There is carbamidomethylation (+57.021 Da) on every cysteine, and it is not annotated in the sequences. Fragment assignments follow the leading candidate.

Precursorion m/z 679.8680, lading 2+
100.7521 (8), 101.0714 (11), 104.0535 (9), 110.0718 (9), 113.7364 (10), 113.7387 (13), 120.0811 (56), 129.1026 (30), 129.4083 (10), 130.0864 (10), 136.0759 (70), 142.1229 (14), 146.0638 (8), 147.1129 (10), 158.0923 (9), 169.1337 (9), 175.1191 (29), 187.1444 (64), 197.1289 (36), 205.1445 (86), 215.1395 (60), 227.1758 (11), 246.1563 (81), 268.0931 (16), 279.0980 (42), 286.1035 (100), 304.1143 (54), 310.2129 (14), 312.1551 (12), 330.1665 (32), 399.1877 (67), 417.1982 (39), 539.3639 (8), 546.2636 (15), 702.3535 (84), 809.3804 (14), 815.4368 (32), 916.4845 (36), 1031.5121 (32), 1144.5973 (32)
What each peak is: {"175.12": "y1 +R", "246.16": "y2 +A", "546.26": "y5 +QGD", "702.35": "y7 +GV", "815.44": "y8 +I", "916.48": "y9 +T", "1031.51": "y10 +D", "1144.60": "y11 +L", "215.14": "b2 +LT", "158.09": "y1-NH3", "197.13": "b2-H2O", "310.21": "b3-H2O", "187.14": "a2", "312.16": "int TLD-H2O", "330.17": "int TLD", "101.07": "Q immonium"}
Putative peptide: LTLDTIGVQGDAR - 99%
Formula: C57H99N17O21
Calculated mass: 1357.7201 Da
Precursor error: +1.0 ppm
Intensity explained: 45%
Bond coverage: 8 of 12
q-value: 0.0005
Precursor neutral mass: 1357.721 Da
Stretches of unproven order: L1-T2, G7-V8, Q9-D11

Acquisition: Digest: trypsin. Source instrument: Q Exactive.